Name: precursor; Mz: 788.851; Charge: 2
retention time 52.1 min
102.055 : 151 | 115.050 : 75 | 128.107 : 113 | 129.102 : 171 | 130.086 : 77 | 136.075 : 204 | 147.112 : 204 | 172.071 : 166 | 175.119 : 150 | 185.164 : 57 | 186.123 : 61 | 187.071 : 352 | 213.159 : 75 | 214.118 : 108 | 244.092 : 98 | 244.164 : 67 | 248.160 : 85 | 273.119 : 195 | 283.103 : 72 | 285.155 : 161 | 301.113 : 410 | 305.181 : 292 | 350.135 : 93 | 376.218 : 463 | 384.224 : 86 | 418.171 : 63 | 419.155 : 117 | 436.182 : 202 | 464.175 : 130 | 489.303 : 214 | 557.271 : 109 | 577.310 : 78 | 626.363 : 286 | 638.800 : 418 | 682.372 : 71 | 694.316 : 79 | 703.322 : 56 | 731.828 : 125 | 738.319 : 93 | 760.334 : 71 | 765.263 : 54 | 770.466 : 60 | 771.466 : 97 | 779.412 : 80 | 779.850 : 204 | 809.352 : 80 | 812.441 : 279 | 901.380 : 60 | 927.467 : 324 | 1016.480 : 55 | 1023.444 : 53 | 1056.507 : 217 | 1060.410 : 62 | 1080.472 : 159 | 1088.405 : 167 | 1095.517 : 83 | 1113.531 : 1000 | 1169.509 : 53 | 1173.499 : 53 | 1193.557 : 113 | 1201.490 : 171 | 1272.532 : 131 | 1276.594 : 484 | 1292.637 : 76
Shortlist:
* GGGEYGEDWHIAGTK (prob. 0.99)
Formula: C69H97N19O24
Backbone bonds with an ion: 13 of 14
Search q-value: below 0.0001
Residues whose order the peaks leave open: none
Ion assignments: 1113.531: y10, 1276.594: y11, 376.218: y4, 638.800: y11^2, 301.113: b4, 187.071: internal GE, 927.467: y8, 305.181: y3, 626.363: y6, 812.441: y7, 1056.507: y9, 489.303: y5, 147.112: y1, 136.075: imm Y, 779.850: prec-H2O^2, 436.182: a5, 273.119: a4, 1201.490: b11, 129.102: y1-H2O, 1088.405: b10, 172.071: b3, 102.055: imm E, 1272.532: b12, 464.175: b5, 731.828: y13^2, 557.271: y10^2, 244.092: internal GGE, 350.135: internal GEY, 248.160: y2, 1095.517: y10-H2O, 694.316: y12-H2O^2, 130.086: y1-NH3, 115.050: b2, 283.103: b4-H2O, 1060.410: a10, 703.322: y12^2, 765.263: b8, 1173.499: a11

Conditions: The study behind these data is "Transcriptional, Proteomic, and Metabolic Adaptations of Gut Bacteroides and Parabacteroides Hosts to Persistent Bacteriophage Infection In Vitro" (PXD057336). Digestion was done with trypsin. Instrument: Orbitrap Exploris 480 (fragmentation by HCD).